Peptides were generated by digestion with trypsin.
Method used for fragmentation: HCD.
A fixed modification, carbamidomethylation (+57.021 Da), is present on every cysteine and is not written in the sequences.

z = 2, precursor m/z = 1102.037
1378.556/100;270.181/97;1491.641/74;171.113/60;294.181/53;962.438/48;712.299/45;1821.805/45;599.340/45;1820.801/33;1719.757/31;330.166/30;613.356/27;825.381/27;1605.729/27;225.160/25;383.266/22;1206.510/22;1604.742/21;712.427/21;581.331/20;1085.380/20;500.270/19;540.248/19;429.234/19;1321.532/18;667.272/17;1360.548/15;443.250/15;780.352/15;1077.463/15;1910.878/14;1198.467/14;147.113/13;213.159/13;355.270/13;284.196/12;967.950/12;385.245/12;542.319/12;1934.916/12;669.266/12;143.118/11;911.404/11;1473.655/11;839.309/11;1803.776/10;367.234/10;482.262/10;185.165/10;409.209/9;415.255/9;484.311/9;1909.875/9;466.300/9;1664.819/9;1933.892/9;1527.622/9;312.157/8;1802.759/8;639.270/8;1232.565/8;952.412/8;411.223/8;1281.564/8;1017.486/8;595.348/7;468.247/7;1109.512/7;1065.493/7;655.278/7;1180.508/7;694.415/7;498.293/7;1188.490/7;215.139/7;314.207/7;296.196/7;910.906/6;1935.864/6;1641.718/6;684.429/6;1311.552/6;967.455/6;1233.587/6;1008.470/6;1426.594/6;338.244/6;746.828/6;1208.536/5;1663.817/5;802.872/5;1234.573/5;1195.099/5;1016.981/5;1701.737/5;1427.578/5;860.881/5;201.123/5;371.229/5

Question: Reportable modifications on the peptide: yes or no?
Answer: No, none to report.

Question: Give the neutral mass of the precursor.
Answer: From (m/z − 1.00728) × 2 we get 2202.059 Da.

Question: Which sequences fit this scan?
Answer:
1. VAVLTDILGDEDHLGDMDFK, probability 0.99

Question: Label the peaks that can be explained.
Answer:
147.113	y1
294.181	y2
409.209	y3
540.248	y4
655.278	y5
712.299	y6
825.381	y7
962.438	y8
1077.463	y9
1206.510	y10
1321.532	y11
1378.556	y12
1491.641	y13
1604.742	y14
802.872	y14^2
1719.757	y15
1820.801	y16
910.906	y16^2
1933.892	y17
967.455	y17^2
1016.981	y18^2
171.113	b2
270.181	b3
383.266	b4
484.311	b5
599.340	b6
712.427	b7
1663.817	b16
1909.875	b18
1188.490	y10-18
1360.548	y12-18
1701.737	y15-18
1803.776	y16-17
1008.470	y18-17^2
466.300	b5-18
581.331	b6-18
694.415	b7-18
143.118	a2
355.270	a4
684.429	a7
185.165	int. VL-28
213.159	int. VL
215.139	int. LT
284.196	int. AVL
296.196	int. VLT-18
312.157	int. LTD-18
314.207	int. VLT
330.166	int. LTD
385.245	int. AVLT
429.234	int. VLTD
443.250	int. LTDI
911.404	y16^2 13C
967.950	y17^2 13C
1017.486	y18^2 13C
1664.819	b16 13C
1821.805	y16 13C
1910.878	b18 13C

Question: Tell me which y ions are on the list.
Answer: y1, y2, y3, y4, y5, y6, y7, y8, y9, y10, y11, y12, y13, y14, y15, y16, y17 and y18.

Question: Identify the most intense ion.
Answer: The annotation at m/z 1378.556 is y12, which stands for the last 12 residues (GDEDHLGDMDFK), charge 1+.